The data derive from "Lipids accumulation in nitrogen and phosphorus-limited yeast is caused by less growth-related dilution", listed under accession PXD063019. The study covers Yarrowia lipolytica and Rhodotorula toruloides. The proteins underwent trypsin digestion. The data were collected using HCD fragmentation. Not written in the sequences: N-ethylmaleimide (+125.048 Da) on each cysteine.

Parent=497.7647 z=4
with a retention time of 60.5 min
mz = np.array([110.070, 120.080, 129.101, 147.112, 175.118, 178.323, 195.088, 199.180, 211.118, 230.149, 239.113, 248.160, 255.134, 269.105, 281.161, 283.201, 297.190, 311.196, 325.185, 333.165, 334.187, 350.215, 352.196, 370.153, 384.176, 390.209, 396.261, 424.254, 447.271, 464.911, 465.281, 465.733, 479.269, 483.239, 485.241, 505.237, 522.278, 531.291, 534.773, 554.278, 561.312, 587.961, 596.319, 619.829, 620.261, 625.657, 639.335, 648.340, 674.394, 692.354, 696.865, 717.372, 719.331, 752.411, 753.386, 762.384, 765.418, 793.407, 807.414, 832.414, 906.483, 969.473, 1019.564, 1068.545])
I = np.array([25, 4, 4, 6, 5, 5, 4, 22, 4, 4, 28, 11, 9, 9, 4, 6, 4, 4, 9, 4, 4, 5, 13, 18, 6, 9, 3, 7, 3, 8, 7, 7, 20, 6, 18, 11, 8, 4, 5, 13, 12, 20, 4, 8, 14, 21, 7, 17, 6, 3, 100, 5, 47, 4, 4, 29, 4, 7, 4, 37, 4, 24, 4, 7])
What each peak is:
110.070  Imm-H
175.118  y(1)
199.180  a(2)
211.118  internal-TH-CO
239.113  internal-TH
269.105  internal-HM
325.185  internal-PGGL
334.187  internal-LTH-H2O
352.196  internal-LTH
370.153  internal-THM
390.209  y(3)
424.254  internal-PGGLV
447.271  b(4)-H2O
464.911  y(13) 3+
465.281  b(4)
483.239  internal-LTHM
485.241  y(8) 2+
505.237  y(4)
534.773  y(9) 2+
554.278  y(15) 3+
561.312  internal-PGGLVH
587.961  y(16) 3+
596.319  b(5)
619.829  y(11) 2+
620.261  y(5)
625.657  y(17) 3+
639.335  y(12)-H2O 2+
648.340  y(12) 2+
696.865  y(13) 2+
719.331  y(6)
753.386  y(14)-H2O 2+
762.384  y(14) 2+
807.414  b(8)
832.414  y(7)
969.473  y(8)
1019.564  b(10)
1068.545  y(9)
Peptide: LLTHMPGGLVHIVDDQSR - firm
Chemical formula: C86H142N26O26S
Calculated monoisotopic mass: 1987.0309 Da
Precursor error: -0.6 ppm
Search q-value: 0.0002
Neutral mass: 1987.030 Da
Residues the ladder does not order: Q16-S17